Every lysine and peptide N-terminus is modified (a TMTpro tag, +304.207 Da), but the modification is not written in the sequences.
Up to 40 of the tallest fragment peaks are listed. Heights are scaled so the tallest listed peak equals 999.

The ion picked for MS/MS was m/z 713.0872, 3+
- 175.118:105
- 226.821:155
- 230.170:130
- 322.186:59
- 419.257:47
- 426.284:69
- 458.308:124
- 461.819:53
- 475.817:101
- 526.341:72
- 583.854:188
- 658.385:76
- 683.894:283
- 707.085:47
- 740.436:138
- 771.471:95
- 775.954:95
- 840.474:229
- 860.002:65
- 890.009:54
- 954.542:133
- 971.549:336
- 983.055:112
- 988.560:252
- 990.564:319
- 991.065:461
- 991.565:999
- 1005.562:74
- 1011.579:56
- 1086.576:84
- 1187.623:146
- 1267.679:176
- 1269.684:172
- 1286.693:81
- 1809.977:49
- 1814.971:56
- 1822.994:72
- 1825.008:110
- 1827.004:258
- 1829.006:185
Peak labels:
175.118	y(1)
419.257	b(1)
426.284	b(2)²⁺
458.308	y(4)
475.817	b(3)²⁺
526.341	b(4)²⁺
583.854	b(5)²⁺
658.385	y(6)
683.894	b(7)²⁺
707.085	p-H2O³⁺
740.436	b(8)²⁺
771.471	y(7)
775.954	b(9)²⁺
840.474	b(10)²⁺
860.002	y(13)²⁺
890.009	b(11)²⁺
971.549	y(9)
1086.576	y(10)
1187.623	y(11)
1286.693	y(12)
First choice: NKVTDAEIAEVLAR
Confidence: 99%
Modifications: only the fixed ones; Elemental formula: C81[13C]14H163N21[15N]4O29; Calculated monoisotopic mass: 2136.2400 Da; Bonds covered: 11 of 13; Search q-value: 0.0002

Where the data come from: Cleavage enzyme: trypsin. Acquisition instrument: Orbitrap Fusion Lumos.